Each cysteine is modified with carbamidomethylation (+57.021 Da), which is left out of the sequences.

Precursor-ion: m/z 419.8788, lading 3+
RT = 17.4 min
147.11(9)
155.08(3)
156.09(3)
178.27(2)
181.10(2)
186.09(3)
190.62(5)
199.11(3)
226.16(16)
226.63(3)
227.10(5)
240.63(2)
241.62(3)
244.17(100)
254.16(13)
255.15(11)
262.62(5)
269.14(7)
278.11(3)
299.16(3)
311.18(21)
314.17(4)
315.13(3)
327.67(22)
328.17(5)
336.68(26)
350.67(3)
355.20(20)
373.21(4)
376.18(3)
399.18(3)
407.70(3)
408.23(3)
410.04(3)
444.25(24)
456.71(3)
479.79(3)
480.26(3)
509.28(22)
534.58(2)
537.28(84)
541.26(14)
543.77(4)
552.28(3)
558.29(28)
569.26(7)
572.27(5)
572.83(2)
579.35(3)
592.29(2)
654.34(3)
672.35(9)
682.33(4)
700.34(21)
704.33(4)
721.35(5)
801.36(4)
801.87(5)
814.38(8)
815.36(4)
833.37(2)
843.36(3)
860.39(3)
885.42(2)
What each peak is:
  147.11 y1 +K
  244.17 y2 +P
  373.21 y3 +E
  444.25 y4 +A
  558.29 y5 +N
  721.35 y6 +Y
  552.28 y9++ +RPE
  155.08 b2 +GP
  311.18 b3 +R
  156.09 b3++
  408.23 b4 +P
  537.28 b5 +E
  269.14 b5++
  700.34 b6 +Y
  350.67 b6++
  814.38 b7 +N
  407.70 b7++
  885.42 b8 +A
  226.16 y2-H2O
  355.20 y3-H2O
  541.26 y5-NH3
  704.33 y6-NH3
  833.37 y7-NH3
  543.77 y9-NH3++
  592.29 y10-NH3++
  682.33 b6-H2O
  399.18 b7-NH3++
  509.28 a5
  672.35 a6
  186.09 internal NA
  199.11 internal PE-CO
  227.10 internal PE
  254.16 internal PR
  278.11 internal YN
  315.13 internal NAE
  480.26 internal PRPE
Top hit: GPRPEYNAEPK
Confidence: secure
Modified residues: none
Protein match: Protein Shroom2 (SHROOM2, Q13796)
Measured neutral mass: 1256.615 Da

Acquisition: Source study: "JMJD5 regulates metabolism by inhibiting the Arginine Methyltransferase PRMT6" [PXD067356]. Species in the dataset: Homo sapiens and Mus musculus. Experimental condition: genotype: JMJD5 catalytically dead mutant. Enzymatic digestion was performed using trypsin. MS instrument: Orbitrap Fusion Lumos | fragmentation: HCD.